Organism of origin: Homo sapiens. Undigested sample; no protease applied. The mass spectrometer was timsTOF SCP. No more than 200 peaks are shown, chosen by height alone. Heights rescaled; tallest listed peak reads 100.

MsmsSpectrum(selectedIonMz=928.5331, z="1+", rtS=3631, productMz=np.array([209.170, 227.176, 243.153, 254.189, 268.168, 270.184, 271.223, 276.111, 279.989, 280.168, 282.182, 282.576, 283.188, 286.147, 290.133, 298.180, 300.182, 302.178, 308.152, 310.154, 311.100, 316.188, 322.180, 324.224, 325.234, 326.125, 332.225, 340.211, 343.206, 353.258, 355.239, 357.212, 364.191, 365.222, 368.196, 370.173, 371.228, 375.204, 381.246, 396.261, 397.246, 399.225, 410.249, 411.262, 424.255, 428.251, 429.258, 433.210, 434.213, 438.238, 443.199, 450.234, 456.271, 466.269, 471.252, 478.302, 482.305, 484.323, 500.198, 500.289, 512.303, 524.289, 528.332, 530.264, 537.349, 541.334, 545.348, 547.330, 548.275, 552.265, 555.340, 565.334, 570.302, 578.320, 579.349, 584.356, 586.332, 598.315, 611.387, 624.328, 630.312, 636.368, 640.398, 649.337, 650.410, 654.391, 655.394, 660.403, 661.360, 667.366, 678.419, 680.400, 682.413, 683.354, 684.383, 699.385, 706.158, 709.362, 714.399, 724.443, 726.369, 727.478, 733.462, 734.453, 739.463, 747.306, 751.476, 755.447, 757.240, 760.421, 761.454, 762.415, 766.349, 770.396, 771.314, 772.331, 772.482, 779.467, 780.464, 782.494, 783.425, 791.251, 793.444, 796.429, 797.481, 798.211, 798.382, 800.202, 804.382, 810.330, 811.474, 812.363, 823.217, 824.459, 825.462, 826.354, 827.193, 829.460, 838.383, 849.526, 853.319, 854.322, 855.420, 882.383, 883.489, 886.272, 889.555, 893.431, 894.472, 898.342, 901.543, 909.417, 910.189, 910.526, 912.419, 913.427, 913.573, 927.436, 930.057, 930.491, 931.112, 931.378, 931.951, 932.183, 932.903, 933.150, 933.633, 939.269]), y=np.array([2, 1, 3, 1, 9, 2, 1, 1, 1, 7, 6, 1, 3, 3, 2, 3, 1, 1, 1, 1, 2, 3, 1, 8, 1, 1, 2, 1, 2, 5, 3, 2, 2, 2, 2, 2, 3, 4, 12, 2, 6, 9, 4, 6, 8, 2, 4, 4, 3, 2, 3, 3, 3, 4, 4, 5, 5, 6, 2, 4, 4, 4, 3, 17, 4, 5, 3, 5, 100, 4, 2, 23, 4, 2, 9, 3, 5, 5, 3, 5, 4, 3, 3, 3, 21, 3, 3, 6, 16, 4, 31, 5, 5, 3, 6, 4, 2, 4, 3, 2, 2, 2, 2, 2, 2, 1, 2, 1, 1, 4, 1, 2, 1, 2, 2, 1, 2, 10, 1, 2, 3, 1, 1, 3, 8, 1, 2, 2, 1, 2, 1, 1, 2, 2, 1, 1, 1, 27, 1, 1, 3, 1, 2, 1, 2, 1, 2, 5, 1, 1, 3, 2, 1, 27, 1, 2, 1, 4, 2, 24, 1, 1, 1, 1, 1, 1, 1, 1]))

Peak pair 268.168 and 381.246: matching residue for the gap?
The match is leucine or isoleucine (L/I): gap 113.078, residue mass 113.084.

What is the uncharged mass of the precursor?
By the relation M = (m/z − 1.00728) × 1, M is 927.526 Da.

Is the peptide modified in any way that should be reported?
Modifications to report: none.

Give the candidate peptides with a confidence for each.
VPALPSLTM
Match confidence: 99%

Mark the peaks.
b3 268.168
internal LPS-H2O 280.168
internal PAL 282.182
internal LPS 298.180
a4 353.258
y3 364.191
b4 381.246
internal PSLT 399.225
internal LPSL 411.262
y4-H2O 433.210
internal PALPS 466.269
b5 478.302
y5-H2O 530.264
b6-H2O 547.330
y5 548.275
b6 565.334
internal PALPSL 579.349
b7-H2O 660.403
y6 661.360
b7 678.419
a8 751.476
b8-H2O 761.454
b8 779.467
b8 iso1 780.464